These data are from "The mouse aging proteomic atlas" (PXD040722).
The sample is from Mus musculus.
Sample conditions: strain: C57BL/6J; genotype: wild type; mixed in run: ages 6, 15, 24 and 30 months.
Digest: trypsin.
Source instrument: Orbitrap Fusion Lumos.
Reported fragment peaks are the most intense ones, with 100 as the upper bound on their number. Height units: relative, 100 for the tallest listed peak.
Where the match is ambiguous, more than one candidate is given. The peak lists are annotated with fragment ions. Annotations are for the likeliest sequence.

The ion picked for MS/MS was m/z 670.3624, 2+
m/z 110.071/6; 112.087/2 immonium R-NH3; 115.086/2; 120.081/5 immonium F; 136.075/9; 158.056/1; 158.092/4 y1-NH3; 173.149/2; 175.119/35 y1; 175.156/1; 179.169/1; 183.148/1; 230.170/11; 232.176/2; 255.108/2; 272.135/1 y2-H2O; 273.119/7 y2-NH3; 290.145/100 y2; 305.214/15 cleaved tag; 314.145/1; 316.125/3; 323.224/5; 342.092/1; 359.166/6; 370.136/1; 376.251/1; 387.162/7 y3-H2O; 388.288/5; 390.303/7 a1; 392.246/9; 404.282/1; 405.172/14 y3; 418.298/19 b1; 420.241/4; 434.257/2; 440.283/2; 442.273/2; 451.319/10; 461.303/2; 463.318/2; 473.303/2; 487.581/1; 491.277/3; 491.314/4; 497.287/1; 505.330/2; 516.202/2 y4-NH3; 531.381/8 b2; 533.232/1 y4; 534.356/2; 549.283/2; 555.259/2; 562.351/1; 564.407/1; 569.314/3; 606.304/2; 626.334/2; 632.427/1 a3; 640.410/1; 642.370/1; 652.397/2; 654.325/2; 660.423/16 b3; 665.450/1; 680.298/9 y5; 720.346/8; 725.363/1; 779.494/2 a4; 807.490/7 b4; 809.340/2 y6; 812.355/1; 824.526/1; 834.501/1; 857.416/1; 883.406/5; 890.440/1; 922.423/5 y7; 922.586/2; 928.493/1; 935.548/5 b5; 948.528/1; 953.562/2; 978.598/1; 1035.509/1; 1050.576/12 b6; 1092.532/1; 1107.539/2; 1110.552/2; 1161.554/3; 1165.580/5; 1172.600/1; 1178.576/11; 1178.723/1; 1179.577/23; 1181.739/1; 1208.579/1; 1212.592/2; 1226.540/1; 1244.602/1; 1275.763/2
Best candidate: (+304.21)-LLEFQN(+0.98)DR
Probability correct: 99%
Runners-up: none
Modifications: a TMTpro tag on the N-terminus and deamidation on N6; Error: -0.1 ppm; Explained intensity: 57%; Bond coverage: 7 of 7; Precursor neutral mass: 1338.710 Da